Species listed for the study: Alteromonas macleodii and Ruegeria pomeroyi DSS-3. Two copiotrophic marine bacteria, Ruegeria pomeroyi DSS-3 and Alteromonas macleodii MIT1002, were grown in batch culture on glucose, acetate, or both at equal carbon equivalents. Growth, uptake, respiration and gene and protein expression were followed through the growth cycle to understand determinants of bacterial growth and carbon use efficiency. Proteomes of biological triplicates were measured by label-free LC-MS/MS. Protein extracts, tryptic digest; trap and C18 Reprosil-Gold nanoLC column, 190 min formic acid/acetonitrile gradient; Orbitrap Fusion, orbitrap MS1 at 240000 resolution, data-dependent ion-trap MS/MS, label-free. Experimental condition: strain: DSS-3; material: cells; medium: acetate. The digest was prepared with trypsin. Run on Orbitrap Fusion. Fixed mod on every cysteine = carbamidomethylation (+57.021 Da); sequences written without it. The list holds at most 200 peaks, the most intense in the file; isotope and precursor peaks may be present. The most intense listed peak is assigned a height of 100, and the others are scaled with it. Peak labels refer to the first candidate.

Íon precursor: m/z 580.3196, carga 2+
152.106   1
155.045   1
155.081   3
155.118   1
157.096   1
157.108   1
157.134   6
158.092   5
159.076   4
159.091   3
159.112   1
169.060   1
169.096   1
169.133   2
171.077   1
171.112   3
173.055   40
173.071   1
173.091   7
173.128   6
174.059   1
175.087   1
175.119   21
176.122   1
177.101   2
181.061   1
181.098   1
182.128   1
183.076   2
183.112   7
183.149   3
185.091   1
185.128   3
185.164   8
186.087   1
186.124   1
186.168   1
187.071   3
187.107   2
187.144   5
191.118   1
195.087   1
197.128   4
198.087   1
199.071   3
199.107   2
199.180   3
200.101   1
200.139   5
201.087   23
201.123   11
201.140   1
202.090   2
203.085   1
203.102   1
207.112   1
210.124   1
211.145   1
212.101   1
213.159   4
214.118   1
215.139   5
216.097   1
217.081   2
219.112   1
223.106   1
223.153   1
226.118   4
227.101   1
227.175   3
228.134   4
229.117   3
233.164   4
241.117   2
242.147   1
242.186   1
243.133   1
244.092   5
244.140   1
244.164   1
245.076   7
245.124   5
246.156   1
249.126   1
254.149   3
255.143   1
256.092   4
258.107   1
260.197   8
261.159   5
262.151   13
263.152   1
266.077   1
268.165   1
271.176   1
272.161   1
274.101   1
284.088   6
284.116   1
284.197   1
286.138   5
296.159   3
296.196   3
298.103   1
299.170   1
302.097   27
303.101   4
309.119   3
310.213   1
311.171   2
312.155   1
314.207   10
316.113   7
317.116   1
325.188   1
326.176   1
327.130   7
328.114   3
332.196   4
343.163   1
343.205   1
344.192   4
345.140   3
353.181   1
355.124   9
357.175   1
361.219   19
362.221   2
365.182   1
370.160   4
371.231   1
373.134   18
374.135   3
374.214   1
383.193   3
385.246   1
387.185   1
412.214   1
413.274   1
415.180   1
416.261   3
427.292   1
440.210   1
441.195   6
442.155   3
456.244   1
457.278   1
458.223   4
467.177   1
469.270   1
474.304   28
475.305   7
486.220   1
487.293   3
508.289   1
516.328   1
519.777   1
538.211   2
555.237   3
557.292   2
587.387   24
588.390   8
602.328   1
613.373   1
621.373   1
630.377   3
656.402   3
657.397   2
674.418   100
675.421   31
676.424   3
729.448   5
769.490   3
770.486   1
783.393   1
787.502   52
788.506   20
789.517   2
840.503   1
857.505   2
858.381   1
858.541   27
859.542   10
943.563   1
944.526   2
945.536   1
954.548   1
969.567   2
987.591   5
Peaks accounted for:
175.12,y(1)
262.15,y(2)
361.22,y(3)
474.30,y(4)
587.39,y(5)
674.42,y(6)
787.50,y(7)
858.54,y(8)
987.59,y(9)
173.06,b(2)
302.10,b(3)
373.13,b(4)
486.22,b(5)
157.11,y(1)-H2O
158.09,y(1)-NH3
244.14,y(2)-H2O
245.12,y(2)-NH3
343.21,y(3)-H2O
344.19,y(3)-NH3
457.28,y(4)-NH3
656.40,y(6)-H2O
657.40,y(6)-NH3
769.49,y(7)-H2O
385.25,y(7)-H2O^2
969.57,y(9)-H2O
155.05,b(2)-H2O
284.09,b(3)-H2O
355.12,b(4)-H2O
555.24,b(6)-H2O
274.10,a(3)
345.14,a(4)
458.22,a(5)
157.13,internal AL-CO
159.11,internal VS-CO
169.10,internal VS-H2O
173.09,internal EA-CO
173.13,internal LS-CO
183.08,internal EA-H2O
183.11,internal LS-H2O
185.13,internal AL
185.16,internal LV-CO
187.11,internal VS
199.18,internal LL-CO
201.09,internal EA
201.12,internal LS
213.16,internal LV
217.08,internal DE-CO
227.18,internal LL
245.08,internal DE
254.15,internal ALS-H2O
272.16,internal ALS
296.20,internal LSL-H2O
298.10,internal DEA-H2O
314.21,internal LSL
316.11,internal DEA
413.27,internal SLLV
176.12,y(1)+i
186.17,internal LV-CO+i
202.09,internal EA+i
263.15,y(2)+i
303.10,b(3)+i
317.12,internal DEA+i
362.22,y(3)+i
374.14,b(4)+i
475.31,y(4)+i
588.39,y(5)+i
675.42,y(6)+i
676.42,y(6)+2i
788.51,y(7)+i
859.54,y(8)+i
Call: GDEALSLLVSR
Confidence: very strong, 99%
Modifications: none
Elemental formula: C49H86N14O18
Bond coverage: 9 of 10
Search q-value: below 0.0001
Taxon: Ruegeria pomeroyi
Order not shown by the fragments: G1-D2
Looks chimeric with: ITIVTTGTPQVIEQIK (3+), giving b(2) 215.14, y(2) 260.20, b(4) 427.29, y(5) 630.38, y(6) 729.45, y(7) 857.51